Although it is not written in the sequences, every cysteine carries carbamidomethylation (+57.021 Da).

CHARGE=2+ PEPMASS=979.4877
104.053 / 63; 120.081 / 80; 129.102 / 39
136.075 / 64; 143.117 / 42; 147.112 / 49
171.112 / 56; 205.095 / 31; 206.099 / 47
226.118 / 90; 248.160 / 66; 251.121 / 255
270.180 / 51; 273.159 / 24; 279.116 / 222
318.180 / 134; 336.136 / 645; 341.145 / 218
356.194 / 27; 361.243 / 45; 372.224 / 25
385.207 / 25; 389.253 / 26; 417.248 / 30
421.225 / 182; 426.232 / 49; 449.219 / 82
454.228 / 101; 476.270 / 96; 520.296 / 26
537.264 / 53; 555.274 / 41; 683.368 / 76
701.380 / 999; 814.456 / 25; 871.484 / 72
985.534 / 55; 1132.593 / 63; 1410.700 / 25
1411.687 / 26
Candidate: MFGLVDYFNGIPQDLTK
Conf.: confident
Elemental formula: C91H136N20O26S
Calculated monoisotopic mass: 1956.9655 Da
Error: -2.4 ppm
Share of listed intensity explained: 92%
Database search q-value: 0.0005
Precursor neutral mass: 1956.961 Da
Ion assignments: M immonium (104.053), F immonium (120.081), y1-H2O (129.102), Y immonium (136.075), int(GL-CO) (143.117), y1 (147.112), int(GL) (171.112), int(FG) (205.095), int(PQ) (226.118), y2 (248.160), a2 (251.121), int(GLV) (270.180), b2 (279.116), int(FGL) (318.180), b3 (336.136), int(PQD) (341.145), y3 (361.243), int(GLVD) (385.207), int(FGLV) (417.248), a4 (421.225), b4 (449.219), int(IPQD) (454.228), y4 (476.270), int(PQDLT) (555.274), y6-H2O (683.368), y6 (701.380), y7 (814.456), y8 (871.484), y9 (985.534), y10 (1132.593)

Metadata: Proteolytic enzyme: trypsin. Source instrument: Q Exactive. Multiply charged fragments may be listed at their singly charged m/z, since the data were charge-deconvoluted.